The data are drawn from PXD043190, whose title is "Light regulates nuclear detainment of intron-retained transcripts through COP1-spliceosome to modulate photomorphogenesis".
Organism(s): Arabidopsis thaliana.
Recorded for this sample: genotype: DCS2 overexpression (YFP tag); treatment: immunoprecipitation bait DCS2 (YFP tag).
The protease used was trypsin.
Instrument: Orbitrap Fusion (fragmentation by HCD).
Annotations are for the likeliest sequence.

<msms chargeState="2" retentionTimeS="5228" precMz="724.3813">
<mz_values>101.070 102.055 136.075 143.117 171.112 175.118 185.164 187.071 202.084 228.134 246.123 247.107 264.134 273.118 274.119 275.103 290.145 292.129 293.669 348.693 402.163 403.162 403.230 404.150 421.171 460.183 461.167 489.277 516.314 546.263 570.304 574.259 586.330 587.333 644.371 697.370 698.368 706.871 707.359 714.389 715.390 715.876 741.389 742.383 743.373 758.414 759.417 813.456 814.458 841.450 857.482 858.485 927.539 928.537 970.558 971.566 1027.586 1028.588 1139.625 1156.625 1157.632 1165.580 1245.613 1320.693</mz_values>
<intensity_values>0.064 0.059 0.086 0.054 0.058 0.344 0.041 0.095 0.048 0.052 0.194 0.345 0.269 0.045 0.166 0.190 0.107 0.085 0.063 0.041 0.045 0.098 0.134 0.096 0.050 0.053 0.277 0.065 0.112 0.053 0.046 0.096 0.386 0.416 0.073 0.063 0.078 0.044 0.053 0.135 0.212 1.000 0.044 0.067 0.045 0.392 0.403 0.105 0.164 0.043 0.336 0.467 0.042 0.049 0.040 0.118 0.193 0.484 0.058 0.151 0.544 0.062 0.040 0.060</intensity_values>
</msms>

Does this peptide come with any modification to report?
No modifications to list.

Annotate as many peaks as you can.
y6 = 758.414; y1 = 175.118; y7 = 857.482; b4-NH3 = 461.167; a2 = 264.134; y9 = 1027.586; b2-NH3 = 275.103; b2-H2O = 274.119; y10 = 1156.625; y3 = 403.230; y4 = 516.314; y2 = 290.145; b3-H2O = 403.162; EG internal = 187.071; imm. Y = 136.075; b2 = 292.129; y5 = 644.371; a1 = 101.070; imm. E = 102.055; GL internal = 171.112; GL-CO internal = 143.117; b4-H2O = 460.183; b3 = 421.171; y10-NH3++ = 570.304; y2-NH3 = 273.118; y6-NH3 = 741.389; y8 = 970.558

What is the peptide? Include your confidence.
QYEGLVNQIIDR
Conf.: 99%

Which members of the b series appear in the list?
b2 and b3.

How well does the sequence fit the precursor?
The mass error is +0.9 ppm, as the calculated m/z is 724.3806.

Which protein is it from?
Small ribosomal subunit protein uS4c (rps4, P56799), residues 170 to 181.

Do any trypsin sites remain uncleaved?
There are none.